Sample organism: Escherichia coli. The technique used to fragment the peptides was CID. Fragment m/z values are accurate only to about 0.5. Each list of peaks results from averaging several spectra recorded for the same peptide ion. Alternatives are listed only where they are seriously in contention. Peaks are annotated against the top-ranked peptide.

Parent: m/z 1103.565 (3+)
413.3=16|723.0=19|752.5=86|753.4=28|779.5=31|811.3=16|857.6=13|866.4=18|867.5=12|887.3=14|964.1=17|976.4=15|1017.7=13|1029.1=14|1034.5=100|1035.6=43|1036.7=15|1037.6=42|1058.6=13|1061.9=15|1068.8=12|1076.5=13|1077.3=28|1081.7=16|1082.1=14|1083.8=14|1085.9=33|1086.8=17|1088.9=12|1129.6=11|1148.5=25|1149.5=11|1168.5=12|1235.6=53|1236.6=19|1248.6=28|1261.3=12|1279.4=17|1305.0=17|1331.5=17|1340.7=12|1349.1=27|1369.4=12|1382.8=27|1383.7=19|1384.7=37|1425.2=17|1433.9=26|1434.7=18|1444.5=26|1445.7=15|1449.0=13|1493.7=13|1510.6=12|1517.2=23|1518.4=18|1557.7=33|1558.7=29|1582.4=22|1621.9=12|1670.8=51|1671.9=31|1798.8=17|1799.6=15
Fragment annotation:
413.3: y(3) +HEK
752.5: y(6) +PEI
866.4: y(7) +N
1034.5: y(9) +PA
1148.5: y(10) +N
1235.6: y(11) +S
1382.8: y(12) +F
1510.6: y(13) +Q
1248.6: y(21)^2
1305.0: y(22)^2 +N
1349.1: y(23)^2 +S
1384.7: y(24)^2 +A
1433.9: y(25)^2 +V
1168.5: b(11)
1331.5: b(12) +Y
1444.5: b(13) +L
723.0: b(13)^2
1557.7: b(14) +L
779.5: b(14)^2
1670.8: b(15) +L
1798.8: b(16) +Q
964.1: b(17)^2 +Q
1037.6: b(18)^2 +F
1279.4: b(23)^2
1449.0: b(26)^2 +PEI
1517.2: b(27)^2 +H
1493.7: y(13)-NH3
753.4: y(6) iso1
867.5: y(7) iso1
1035.6: y(9) iso1
1149.5: y(10) iso1
1236.6: y(11) iso1
1383.7: y(12) iso1
1445.7: b(13) iso1
1558.7: b(14) iso1
1671.9: b(15) iso1
Peptide: AEEIVASNPEKYLLLQQFSNPANPEIHEK (confidence 0.99)
Molecular formula: C148H230N38O48
Intensity explained: 70%
Bond coverage: 19 of 28
Source protein: Cysteine synthase A (cysK, P0ABK5)
Residues: 127-155
Taxon: Escherichia coli
Residues the ladder does not order: A1-I4, P9-K11, P21-A22, P24-I26, E28-K29